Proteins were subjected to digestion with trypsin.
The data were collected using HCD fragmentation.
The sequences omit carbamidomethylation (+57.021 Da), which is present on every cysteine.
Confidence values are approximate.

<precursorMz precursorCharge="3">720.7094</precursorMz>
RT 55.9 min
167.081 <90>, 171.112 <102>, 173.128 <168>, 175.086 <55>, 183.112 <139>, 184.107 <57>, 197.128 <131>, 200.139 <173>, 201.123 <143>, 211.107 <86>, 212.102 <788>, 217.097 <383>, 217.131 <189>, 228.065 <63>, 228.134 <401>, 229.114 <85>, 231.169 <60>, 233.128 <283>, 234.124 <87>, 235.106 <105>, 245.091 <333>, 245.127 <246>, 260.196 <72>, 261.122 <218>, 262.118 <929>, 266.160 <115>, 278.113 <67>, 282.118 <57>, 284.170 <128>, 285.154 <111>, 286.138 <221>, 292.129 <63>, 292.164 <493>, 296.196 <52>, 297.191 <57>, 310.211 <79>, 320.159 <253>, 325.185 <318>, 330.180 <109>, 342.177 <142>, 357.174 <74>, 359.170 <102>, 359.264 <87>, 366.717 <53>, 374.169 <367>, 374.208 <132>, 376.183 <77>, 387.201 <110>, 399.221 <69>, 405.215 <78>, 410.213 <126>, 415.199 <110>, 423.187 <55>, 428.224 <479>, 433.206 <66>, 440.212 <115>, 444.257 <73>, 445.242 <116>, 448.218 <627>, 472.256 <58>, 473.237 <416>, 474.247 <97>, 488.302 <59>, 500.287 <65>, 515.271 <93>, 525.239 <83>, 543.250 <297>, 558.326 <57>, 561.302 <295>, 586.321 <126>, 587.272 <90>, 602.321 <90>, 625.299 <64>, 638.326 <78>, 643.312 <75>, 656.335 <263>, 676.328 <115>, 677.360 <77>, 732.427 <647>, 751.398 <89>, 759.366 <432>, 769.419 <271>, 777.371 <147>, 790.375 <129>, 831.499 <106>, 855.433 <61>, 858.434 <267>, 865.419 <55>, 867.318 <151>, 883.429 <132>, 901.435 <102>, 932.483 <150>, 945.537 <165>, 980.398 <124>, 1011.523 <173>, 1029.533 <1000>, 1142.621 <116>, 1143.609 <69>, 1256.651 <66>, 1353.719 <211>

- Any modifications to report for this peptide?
  Negative.

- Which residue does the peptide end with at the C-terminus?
  K (lysine).

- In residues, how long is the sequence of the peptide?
  It contains 19 residues.

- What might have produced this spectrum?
  FNLGLDFPNLPYLIDGSHK
How sure: very high, 99%

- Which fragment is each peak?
  a2: 234.12
b2-NH3: 245.09
b2: 262.12
y2-H2O: 266.16
int. GSH: 282.12
y2: 284.17
int. NLG: 285.15
int. GLD: 286.14
y6-NH3^2: 320.16
int. PNL: 325.19
int. FPN: 359.17
int. LPY: 374.21
int. LDF: 376.18
int. LGLD: 399.22
y4-H2O: 410.21
b4-NH3: 415.20
y4: 428.22
int. GLDF: 433.21
int. FPNL: 472.26
int. LDFP: 473.24
y9^2: 515.27
y5-H2O: 525.24
y5: 543.25
int. PYLID: 602.32
y6-H2O: 638.33
b6-NH3: 643.31
y6: 656.34
y12^2: 677.36
y7: 769.42
b7-NH3: 790.38
y8: 932.48
y9-H2O: 1011.52
y9: 1029.53
y10: 1142.62
y11: 1256.65
y12: 1353.72

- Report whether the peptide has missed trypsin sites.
  No site was missed.

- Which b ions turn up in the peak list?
  b2.

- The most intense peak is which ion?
  m/z 1029.533 corresponds to y9, i.e. the last 9 residues (PYLIDGSHK), charge 1+.